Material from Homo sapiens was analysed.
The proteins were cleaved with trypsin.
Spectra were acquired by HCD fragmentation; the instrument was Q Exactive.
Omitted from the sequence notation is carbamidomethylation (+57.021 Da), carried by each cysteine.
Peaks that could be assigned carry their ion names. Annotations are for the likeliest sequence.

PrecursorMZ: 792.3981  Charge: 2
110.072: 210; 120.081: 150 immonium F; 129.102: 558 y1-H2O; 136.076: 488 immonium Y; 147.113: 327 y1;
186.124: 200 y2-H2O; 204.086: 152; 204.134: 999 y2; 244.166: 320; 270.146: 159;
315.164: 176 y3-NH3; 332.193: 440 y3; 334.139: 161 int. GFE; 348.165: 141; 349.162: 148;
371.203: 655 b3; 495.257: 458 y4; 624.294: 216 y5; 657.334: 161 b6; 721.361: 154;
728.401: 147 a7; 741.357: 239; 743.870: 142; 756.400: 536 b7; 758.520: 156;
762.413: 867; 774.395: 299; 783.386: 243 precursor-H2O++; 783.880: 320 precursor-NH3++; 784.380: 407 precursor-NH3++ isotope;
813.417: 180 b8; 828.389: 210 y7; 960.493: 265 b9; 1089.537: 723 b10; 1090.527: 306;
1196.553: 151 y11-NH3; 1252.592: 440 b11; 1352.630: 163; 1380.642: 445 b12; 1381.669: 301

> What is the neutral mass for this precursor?
It comes to 1582.782 Da, via (m/z − 1.00728) × 2.

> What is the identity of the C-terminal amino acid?
Lysine, i.e. K.

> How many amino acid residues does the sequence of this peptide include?
14 amino acid residues.

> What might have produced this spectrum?
RVDQSAVGFEYQGK, 99%

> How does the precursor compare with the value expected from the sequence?
Theoretical m/z 792.3943; mass error +4.8 ppm.

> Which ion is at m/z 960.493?
The peak at m/z 960.493 comes from b9, that is, the first 9 residues (RVDQSAVGF), charge 1+.

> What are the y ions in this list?
y1, y2, y3, y4, y5 and y7.

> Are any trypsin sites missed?
The enzyme failed to cut after R1, giving a count of 1.